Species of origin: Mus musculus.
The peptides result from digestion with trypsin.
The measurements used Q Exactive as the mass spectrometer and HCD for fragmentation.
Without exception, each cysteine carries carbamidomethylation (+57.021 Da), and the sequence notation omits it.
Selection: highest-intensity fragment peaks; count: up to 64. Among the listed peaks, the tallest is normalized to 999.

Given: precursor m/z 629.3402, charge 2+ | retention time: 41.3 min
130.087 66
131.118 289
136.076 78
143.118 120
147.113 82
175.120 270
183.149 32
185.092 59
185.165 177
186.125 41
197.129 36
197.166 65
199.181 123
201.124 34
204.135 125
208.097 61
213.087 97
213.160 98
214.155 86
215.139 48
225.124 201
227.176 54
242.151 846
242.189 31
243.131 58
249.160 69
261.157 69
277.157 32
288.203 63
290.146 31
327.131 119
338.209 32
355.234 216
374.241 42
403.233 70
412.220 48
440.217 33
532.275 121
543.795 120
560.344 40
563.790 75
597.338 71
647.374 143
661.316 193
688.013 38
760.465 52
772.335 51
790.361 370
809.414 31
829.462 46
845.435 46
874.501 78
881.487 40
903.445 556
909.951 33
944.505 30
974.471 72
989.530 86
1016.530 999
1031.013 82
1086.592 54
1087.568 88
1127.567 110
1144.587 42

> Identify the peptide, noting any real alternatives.
IQLLEEELDR, probability 99%

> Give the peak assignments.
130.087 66 unassigned
131.118 289 unassigned
136.076 78 unassigned
143.118 120 unassigned
147.113 82 unassigned
175.120 270 y1
183.149 32 unassigned
185.092 59 unassigned
185.165 177 unassigned
186.125 41 unassigned
197.129 36 unassigned
197.166 65 unassigned
199.181 123 internal-LL-CO
201.124 34 unassigned
204.135 125 unassigned
208.097 61 unassigned
213.087 97 unassigned
213.160 98 unassigned
214.155 86 a2
215.139 48 unassigned
225.124 201 b2-NH3
227.176 54 internal-LL
242.151 846 b2
242.189 31 unassigned
243.131 58 unassigned
249.160 69 unassigned
261.157 69 unassigned
277.157 32 unassigned
288.203 63 unassigned
290.146 31 y2
327.131 119 unassigned
338.209 32 b3-NH3
355.234 216 b3
374.241 42 unassigned
403.233 70 y3
412.220 48 unassigned
440.217 33 unassigned
532.275 121 y4
543.795 120 unassigned
560.344 40 unassigned
563.790 75 y9-H2O++
597.338 71 unassigned
647.374 143 unassigned
661.316 193 y5
688.013 38 unassigned
760.465 52 unassigned
772.335 51 unassigned
790.361 370 y6
809.414 31 unassigned
829.462 46 unassigned
845.435 46 unassigned
874.501 78 unassigned
881.487 40 unassigned
903.445 556 y7
909.951 33 unassigned
944.505 30 unassigned
974.471 72 unassigned
989.530 86 unassigned
1016.530 999 y8
1031.013 82 unassigned
1086.592 54 unassigned
1087.568 88 unassigned
1127.567 110 y9-NH3
1144.587 42 y9